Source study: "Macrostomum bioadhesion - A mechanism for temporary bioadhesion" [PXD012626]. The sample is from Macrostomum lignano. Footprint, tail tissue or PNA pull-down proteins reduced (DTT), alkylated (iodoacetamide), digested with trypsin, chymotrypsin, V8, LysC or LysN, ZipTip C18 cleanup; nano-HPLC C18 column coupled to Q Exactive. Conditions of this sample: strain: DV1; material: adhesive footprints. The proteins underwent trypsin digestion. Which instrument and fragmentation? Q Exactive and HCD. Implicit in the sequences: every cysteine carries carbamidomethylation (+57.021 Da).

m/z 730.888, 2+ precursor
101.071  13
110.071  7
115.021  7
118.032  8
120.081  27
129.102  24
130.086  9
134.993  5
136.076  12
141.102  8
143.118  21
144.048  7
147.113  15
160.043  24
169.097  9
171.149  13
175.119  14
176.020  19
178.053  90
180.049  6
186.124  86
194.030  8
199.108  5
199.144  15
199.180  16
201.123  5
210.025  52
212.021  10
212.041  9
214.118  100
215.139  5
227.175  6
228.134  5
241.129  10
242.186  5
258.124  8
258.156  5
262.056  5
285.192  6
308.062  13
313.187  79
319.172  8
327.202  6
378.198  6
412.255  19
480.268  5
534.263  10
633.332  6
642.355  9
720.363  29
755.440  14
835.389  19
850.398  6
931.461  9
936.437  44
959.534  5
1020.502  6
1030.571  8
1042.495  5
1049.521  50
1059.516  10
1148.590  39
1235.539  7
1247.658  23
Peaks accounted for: {"y1+ +R": 175.119, "y3+ +SG": 319.172, "y5+ +TN": 534.263, "y6+ +V": 633.332, "y7+ +S": 720.363, "y8+ +D": 835.389, "y9+ +T": 936.437, "y10+ +I": 1049.521, "y11+ +V": 1148.590, "y12+ +V": 1247.658, "b2+ +NV": 214.118, "b3+ +V": 313.187, "b4+ +V": 412.255, "a2+": 186.124, "a3+": 285.192, "internal VV-CO": 171.149, "internal VV": 199.144, "internal VT": 201.123, "internal IT": 215.139}
Peptide: NVVVITDSVTNSGR
Confidence in the match: very high
Alternative assignments: none in contention
Modified residues: none
Explained intensity: 50%
Neutral mass: 1459.761 Da